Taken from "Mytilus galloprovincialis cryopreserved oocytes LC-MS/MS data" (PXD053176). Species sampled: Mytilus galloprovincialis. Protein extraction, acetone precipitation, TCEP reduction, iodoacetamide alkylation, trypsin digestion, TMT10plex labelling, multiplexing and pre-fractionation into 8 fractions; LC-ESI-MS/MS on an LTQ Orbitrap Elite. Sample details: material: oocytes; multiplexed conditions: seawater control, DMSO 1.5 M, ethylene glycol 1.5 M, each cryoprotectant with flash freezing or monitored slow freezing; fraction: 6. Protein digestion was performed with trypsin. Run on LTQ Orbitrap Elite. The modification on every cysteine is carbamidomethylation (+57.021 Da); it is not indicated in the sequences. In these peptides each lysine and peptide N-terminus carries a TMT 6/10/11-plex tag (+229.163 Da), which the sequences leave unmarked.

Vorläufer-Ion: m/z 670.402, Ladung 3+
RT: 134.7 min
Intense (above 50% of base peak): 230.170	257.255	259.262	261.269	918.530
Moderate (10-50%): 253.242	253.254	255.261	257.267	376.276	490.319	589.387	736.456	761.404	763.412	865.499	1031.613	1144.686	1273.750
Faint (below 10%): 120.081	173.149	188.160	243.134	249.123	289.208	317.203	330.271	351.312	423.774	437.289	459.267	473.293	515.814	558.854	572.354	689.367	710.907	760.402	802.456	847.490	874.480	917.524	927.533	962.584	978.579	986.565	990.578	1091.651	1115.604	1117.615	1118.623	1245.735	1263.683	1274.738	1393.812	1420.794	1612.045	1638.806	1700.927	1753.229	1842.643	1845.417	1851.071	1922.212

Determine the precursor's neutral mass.
First m/z − 1.00728, then × 3: 2008.184 Da.

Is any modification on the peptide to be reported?
The answer is no.

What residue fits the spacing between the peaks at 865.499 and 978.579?
The spacing of 113.080 matches leucine or isoleucine (L/I), whose residue mass is 113.084.

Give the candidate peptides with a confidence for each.
SKEDILEFVNK, 99%

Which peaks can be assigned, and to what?
  120.08 imm F
  230.17 tag ion
  289.21 a1
  317.20 b1
  376.28 y1
  473.29 y2-NH3
  490.32 y2
  589.39 y3
  710.91 b8++
  736.46 y4
  847.49 y5-H2O
  865.50 y5
  918.53 b4
  978.58 y6
  1031.61 b5
  1273.75 b7

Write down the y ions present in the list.
y1, y2, y3, y4, y5 and y6.

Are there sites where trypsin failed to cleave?
The number of missed sites is 1: after K2.

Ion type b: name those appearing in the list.
b1, b4, b5, b7 and b8.